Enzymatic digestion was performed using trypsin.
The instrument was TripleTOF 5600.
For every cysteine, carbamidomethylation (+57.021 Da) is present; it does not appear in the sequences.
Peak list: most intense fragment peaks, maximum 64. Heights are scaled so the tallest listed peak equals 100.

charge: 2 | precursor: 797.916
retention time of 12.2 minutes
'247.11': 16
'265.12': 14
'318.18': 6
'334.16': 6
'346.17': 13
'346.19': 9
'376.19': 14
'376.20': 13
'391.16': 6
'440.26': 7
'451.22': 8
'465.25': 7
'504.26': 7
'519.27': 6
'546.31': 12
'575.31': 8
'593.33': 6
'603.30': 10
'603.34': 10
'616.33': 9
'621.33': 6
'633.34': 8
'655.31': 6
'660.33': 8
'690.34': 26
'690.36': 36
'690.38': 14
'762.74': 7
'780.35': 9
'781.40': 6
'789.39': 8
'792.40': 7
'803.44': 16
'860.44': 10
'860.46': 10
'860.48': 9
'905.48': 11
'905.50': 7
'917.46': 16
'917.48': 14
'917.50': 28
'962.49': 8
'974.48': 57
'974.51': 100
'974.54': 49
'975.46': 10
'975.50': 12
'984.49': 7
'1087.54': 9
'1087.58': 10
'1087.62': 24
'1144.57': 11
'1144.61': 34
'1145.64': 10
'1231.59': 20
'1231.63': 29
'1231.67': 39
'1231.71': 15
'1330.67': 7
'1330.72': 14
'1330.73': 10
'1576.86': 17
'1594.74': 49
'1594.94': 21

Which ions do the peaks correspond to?
  376.20 y4
  546.31 y6
  633.34 y7
  690.36 y8
  803.44 y9
  860.46 y10
  917.48 y11
  974.51 y12
  1087.58 y13
  1144.61 y14
  1231.63 y15
  616.33 y15^2
  1330.72 y16
  265.12 b2
  451.22 b4
  621.33 b6
  792.40 b9
  905.48 b10
  962.49 b11
  247.11 b2-18
  346.17 b3-18
  603.30 b6-18
  660.33 b7-18
  593.33 a6
  789.39 p-17^2

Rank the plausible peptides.
- YTVSGLGGGIGSGIGGSR | firm, 99%

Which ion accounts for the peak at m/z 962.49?
m/z 962.49 is due to b11, that is, the first 11 residues (YTVSGLGGGIG), charge 1+.